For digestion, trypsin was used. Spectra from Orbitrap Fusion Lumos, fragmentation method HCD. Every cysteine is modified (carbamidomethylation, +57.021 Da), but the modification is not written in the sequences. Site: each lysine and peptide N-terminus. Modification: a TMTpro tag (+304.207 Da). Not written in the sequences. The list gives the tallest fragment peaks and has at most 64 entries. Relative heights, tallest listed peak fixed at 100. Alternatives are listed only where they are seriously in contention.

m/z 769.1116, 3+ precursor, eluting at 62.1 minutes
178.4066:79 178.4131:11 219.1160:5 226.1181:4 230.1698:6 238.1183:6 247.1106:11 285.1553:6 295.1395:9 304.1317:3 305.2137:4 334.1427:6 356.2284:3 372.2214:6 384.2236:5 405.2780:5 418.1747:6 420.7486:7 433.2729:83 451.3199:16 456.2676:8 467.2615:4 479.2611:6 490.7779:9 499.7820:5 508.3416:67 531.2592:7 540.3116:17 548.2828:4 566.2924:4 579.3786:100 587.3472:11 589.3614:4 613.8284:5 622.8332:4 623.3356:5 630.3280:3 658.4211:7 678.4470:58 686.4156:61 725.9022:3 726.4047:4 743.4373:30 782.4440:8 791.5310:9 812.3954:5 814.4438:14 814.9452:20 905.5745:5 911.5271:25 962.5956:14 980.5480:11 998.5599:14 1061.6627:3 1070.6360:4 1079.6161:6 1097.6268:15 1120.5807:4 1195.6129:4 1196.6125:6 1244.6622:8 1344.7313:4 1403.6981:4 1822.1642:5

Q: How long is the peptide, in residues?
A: The peptide is 18 residues long.

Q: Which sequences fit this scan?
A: QPGVGPASVM[+15.9949]VGNLVAGK (99%)

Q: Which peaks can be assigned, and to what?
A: 219.1160 (int VM[+15.9949]-CO) | 226.1181 (int GPA) | 247.1106 (int VM[+15.9949]) | 285.1553 (int GNL) | 304.1317 (int M[+15.9949]VG) | 305.2137 (cleaved tag) | 334.1427 (int SVM[+15.9949]) | 384.2236 (int VGNL) | 405.2780 (a1) | 418.1747 (int M[+15.9949]VGN) | 433.2729 (b1) | 451.3199 (y1) | 479.2611 (int PGVGPA) | 508.3416 (y2) | 579.3786 (y3) | 587.3472 (b3) | 658.4211 (a4) | 678.4470 (y4) | 686.4156 (b4) | 726.4047 (b5-NH3) | 743.4373 (b5) | 791.5310 (y5) | 905.5745 (y6) | 911.5271 (b7) | 962.5956 (y7) | 980.5480 (b8-H2O) | 998.5599 (b8) | 1061.6627 (y8) | 1079.6161 (b9-H2O) | 1097.6268 (b9) | 1244.6622 (b10)

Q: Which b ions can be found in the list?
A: b1, b3, b4, b5, b7, b8, b9 and b10.

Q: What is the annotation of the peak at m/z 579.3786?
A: The m/z 579.3786 peak is y3, meaning the last 3 residues (AGK), charge 1+.

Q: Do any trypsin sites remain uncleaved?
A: Missed cleavages: none.

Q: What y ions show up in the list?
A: y1, y2, y3, y4, y5, y6, y7 and y8.